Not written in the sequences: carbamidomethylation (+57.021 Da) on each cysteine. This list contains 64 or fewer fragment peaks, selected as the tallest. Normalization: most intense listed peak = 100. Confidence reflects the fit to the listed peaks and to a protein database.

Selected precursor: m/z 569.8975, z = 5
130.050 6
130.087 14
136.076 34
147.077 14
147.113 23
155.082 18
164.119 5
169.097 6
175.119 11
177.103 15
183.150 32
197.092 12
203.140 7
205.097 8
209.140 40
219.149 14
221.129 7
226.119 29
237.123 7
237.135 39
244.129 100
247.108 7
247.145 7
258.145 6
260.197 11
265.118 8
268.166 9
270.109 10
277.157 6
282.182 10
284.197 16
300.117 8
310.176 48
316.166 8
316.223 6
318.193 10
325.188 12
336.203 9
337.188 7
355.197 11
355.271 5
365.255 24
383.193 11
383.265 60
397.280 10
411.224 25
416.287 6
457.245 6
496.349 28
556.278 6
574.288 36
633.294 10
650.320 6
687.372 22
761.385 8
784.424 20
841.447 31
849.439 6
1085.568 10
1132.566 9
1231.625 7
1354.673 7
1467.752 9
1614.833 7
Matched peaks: 147.113: y(1) | 310.176: y(2) | 411.224: y(3) | 574.288: y(4) | 687.372: y(5) | 784.424: y(6) | 841.447: y(7) | 1132.566: y(10) | 1231.625: y(11) | 237.135: b(2) | 336.203: b(3) | 633.294: b(5) | 761.385: b(6) | 1085.568: b(9) | 1354.673: b(12) | 1467.752: b(13) | 1614.833: b(14) | 130.087: y(1)-17 | 147.077: y(2)-17^2+ | 556.278: y(4)-18 | 318.193: b(3)-18 | 209.140: a(2) | 155.082: internal-GP | 177.103: internal-GF-28 | 205.097: internal-GF | 219.149: internal-FV-28 | 226.119: internal-PQ | 237.123: internal-YT-28 | 244.129: internal-VSG | 247.108: internal-YT-18 | 247.145: internal-FV | 265.118: internal-YT | 268.166: internal-GPL | 270.109: internal-PN[+0.9840]G | 277.157: internal-LY | 325.188: internal-PQV | 383.193: internal-PN[+0.9840]GI | 136.076: imm Y
ID: HVVCHKPQVPN[+0.9840]GIFVSGFGPLYTYK [95%]
PTMs: deamidation on N11 | Chemical formula: C134H197N33O34S | Monoisotopic mass: 2844.4421 Da | Matched intensity: 69% | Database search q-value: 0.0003 | Protein: Complement component 4 binding protein alpha (C4BPA, A0A3Q2HVB6) | Position in protein: 354-378 | Organism: Equus caballus | Precursor neutral mass: 2844.451 Da | Stretches of unproven order: H1-V2, C4-H5, P7-V9, P10-G12, S16-F18

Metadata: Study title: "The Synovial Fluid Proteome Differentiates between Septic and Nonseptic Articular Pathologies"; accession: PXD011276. In terms of species, the sample is from Equus caballus. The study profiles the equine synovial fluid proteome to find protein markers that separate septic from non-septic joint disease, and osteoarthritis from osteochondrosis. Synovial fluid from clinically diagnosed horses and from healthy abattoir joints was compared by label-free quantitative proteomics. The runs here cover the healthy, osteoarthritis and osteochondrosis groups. Protein cleavage by trypsin. Mass spectrometer: Q Exactive.